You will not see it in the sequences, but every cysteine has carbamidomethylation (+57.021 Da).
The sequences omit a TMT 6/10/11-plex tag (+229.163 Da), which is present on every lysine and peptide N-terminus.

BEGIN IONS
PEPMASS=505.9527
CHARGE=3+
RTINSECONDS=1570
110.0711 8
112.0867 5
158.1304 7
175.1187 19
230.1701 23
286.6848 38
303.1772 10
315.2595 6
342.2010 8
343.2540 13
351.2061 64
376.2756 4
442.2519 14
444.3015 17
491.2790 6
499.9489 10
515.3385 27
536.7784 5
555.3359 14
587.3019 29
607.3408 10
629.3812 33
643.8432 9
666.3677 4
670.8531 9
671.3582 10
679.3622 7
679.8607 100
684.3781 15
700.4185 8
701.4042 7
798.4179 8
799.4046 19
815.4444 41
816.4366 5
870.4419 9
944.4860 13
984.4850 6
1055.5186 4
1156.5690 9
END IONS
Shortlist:
1. ITANADELRQR (0.99)
Modified residues: only the fixed ones
Precursor mass error: -0.3 ppm
Bonds covered: 9 of 10
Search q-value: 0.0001
Protein: Apolipoprotein A-IV (APOA4, M3W955)
Organism: Felis catus
What each peak is:
  112.09 imm R-NH3
  175.12 y1
  230.17 whole tag
  286.68 y4++
  303.18 y2
  315.26 a1
  342.20 y5-H2O++
  343.25 b1
  351.21 y5++
  442.25 y3-NH3
  444.30 b2
  499.95 precursor-H2O+++
  515.34 b3
  536.78 y9++
  555.34 y4-NH3
  587.30 y10++
  607.34 b9++
  629.38 b4
  684.38 y5-NH3
  700.42 b5
  701.40 y5
  798.42 b6-NH3
  799.40 y6-NH3
  815.44 b6
  816.44 y6
  870.44 y7-NH3
  944.49 b7
  984.49 y8-NH3
  1055.52 y9-NH3
  1156.57 y10-NH3

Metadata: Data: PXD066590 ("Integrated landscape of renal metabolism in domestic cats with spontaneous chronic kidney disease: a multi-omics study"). Origin (species): Felis catus. Cleaved with trypsin. Note that the instrument was Orbitrap Fusion Lumos.